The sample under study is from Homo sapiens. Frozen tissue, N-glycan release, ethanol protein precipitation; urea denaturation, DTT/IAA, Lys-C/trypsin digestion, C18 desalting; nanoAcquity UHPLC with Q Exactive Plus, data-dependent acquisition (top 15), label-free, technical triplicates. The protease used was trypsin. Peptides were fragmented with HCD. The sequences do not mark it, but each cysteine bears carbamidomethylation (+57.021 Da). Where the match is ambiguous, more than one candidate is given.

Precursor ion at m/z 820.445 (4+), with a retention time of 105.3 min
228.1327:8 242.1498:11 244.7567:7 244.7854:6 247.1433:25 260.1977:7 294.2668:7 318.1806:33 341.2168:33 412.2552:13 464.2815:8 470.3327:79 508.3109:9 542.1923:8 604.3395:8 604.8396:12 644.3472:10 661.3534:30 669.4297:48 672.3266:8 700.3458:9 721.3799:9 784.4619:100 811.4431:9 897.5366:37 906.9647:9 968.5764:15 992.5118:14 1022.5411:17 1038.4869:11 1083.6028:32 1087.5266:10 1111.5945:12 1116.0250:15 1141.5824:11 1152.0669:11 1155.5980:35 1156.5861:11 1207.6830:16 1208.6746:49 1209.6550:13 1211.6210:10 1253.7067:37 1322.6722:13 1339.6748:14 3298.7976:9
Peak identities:
ion	m/z
y7	784.4619
y4	470.3327
y6	669.4297
y12	1253.7067
y8	897.5366
b21++	1155.5980
b3	341.2168
y10	1083.6028
y28+++	1022.5411
y9	968.5764
b12	1339.6748
b4	412.2552
int(LQ)	242.1498
y2	260.1977
Assignment: VLQAGSSRPWQEVLKDMVGLDALDAQPLLK selected as M+1 (0.90)
Molecular formula: C146H241N39O44S; Monoisotopic mass: 3276.7540 Da; Protein's organism: Homo sapiens; Residues whose order the peaks leave open: V1-L2, G5-E12, V13-V18, G19-L20, A25-Q26, P27-L28, L29-K30